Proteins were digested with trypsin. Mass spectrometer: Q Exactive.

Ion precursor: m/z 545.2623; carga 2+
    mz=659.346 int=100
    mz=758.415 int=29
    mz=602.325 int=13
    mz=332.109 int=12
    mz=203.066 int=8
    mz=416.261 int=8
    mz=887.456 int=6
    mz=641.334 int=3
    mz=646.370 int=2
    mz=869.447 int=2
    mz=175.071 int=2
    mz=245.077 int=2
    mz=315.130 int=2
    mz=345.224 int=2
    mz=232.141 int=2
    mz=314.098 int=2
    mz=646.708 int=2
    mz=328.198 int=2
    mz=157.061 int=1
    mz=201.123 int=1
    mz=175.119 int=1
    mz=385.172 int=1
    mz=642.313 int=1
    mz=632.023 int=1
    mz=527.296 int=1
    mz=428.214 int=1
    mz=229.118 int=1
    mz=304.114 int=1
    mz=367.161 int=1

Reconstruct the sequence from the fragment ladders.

A precursor at m/z 545.2623 with charge 2+ means a neutral mass of 1088.510 Da.

The y series goes from the C-terminus, and its starting value is water plus a proton (19.018):
y1 175.119: +156.101 = R
y2 232.141: +57.022 = G
y3 345.224: +113.083 = L/I
y4 416.261: +71.037 = A
y ion 602.325: +186.064 = a mass that would fit W, or A + D, or E + G
y ion 659.346: +57.021 = G
y ion 758.415: +99.069 = V
y ion 887.456: +129.041 = E
Last y ion to whole peptide (MH+): 202.06 = a mass that would fit A + M, or C + V, or D + S

For the b series, read from the N-terminus and start from a proton (1.007):
b2 203.066: +202.059 = a mass that would fit A + M, or C + V, or D + S
b3 332.109: +129.043 = E

Result: <202.059>EVG<186.064>ALGR, incomplete where a mass is shown. Mass does not tell L from I, so L stands for either.

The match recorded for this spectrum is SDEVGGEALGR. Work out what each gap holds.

SD accounts for the 202.059 gap (calc. 202.059).
GE accounts for the 186.064 gap (calc. 186.064).
Total: 1088.510 Da calculated, 1088.510 Da from the precursor.

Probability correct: 0.99
Annotation: 175.071: a2, 175.119: y1, 201.123: int(EV-CO), 203.066: b2, 229.118: int(EV), 232.141: y2, 245.077: int(DE), 304.114: a3, 314.098: b3-H2O, 315.130: int(GGEA), 328.198: y3-NH3, 332.109: b3, 345.224: y3, 416.261: y4, 527.296: y5-H2O, 602.325: y6, 641.334: y7-H2O, 659.346: y7, 758.415: y8, 869.447: y9-H2O, 887.456: y9